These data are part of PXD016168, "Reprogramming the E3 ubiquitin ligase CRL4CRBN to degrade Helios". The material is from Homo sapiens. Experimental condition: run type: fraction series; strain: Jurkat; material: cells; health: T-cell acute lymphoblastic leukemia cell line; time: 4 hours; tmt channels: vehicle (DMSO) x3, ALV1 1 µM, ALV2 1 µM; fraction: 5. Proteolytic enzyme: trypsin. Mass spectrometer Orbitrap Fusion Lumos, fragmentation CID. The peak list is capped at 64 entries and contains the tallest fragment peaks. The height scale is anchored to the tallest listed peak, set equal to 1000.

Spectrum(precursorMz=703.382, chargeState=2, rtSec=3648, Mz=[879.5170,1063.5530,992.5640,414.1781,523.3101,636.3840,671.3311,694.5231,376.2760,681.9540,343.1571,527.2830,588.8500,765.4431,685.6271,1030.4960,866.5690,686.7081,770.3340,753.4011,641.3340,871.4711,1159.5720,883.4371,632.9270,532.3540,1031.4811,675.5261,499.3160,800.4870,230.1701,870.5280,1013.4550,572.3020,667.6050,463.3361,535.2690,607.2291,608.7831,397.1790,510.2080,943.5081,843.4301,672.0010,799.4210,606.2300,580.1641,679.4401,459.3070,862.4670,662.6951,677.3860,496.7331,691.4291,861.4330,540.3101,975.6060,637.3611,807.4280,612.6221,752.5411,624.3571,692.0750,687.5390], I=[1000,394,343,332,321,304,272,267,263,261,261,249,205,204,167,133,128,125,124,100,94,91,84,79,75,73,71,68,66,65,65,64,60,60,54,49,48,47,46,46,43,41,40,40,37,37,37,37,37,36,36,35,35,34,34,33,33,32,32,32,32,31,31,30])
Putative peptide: NDIAINELM(ox)K(tmt) (high, 99%)
Modifications: oxidation on M9 and a TMT 6/10/11-plex tag on K10; Molecular formula: C57[13C]4H105N14[15N]O20S; Monoisotopic mass: 1404.7486 Da; Matched intensity: 36%; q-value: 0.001; Taxon: Homo sapiens; Neutral mass: 1404.749 Da; Residues the ladder does not order: N1-D2
Identified fragments: y1 = 376.2760; y2 = 523.3101; y3 = 636.3840; y4 = 765.4431; y6 = 992.5640; y8++ = 588.8500; b3 = 343.1571; b5 = 527.2830; b6 = 641.3340; b8 = 883.4371; b9 = 1030.4960; y2-CH4SO = 459.3070; y5-NH3 = 862.4670; y9-H2O++ = 637.3611; b4-NH3 = 397.1790; b9-NH3 = 1013.4550; intact tag = 230.1701